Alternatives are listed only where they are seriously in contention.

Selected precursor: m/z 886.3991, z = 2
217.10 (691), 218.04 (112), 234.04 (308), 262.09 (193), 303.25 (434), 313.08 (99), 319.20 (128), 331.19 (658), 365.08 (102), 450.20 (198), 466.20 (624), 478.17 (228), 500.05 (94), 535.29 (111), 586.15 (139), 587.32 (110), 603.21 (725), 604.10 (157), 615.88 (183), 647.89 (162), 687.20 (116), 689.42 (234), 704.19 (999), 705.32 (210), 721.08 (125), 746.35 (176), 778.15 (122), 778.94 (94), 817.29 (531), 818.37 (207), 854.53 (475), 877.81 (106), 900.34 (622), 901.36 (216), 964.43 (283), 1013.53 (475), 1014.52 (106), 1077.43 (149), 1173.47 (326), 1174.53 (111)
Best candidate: SENFGC(+57.02)LM(+15.99)ITHYQR 99%
Mods: carbamidomethylation on C6 and oxidation on M8 | Formula: C75H114N22O24S2 | Intensity explained: 60% | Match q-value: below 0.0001 | Protein match: Vegetative protein 296 (sufC, P80866) | Protein positions: 195-208 | Organism: Bacillus subtilis
Interpreted peaks:
217.10 691 b2
218.04 112 n/a
234.04 308 n/a
262.09 193 n/a
303.25 434 y2
313.08 99 b3-H2O
319.20 128 n/a
331.19 658 b3
365.08 102 n/a
450.20 198 a4
466.20 624 y3
478.17 228 b4
500.05 94 n/a
535.29 111 b5
586.15 139 y4-NH3
587.32 110 n/a
603.21 725 y4
604.10 157 y4 13C
615.88 183 n/a
647.89 162 y10(2+)
687.20 116 y5-NH3
689.42 234 n/a
704.19 999 y5
705.32 210 y5 13C
721.08 125 n/a
746.35 176 n/a
778.15 122 n/a
778.94 94 n/a
817.29 531 y6
818.37 207 y6 13C
854.53 475 n/a
877.81 106 n/a
900.34 622 n/a
901.36 216 n/a
964.43 283 y7
1013.53 475 n/a
1014.52 106 n/a
1077.43 149 y8
1173.47 326 n/a
1174.53 111 n/a

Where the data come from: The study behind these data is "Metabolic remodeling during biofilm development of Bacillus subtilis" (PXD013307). Species of origin: Bacillus subtilis subsp. subtilis NCIB 3610 = ATCC 6051 = DSM 10. Experimental condition: strain: NCIB 3610; material: pellicle biofilm cells; time: 28 h. Proteins were digested with trypsin. Fragmentation was carried out by HCD. MS2 resolution: low (0.5 m/z tolerance).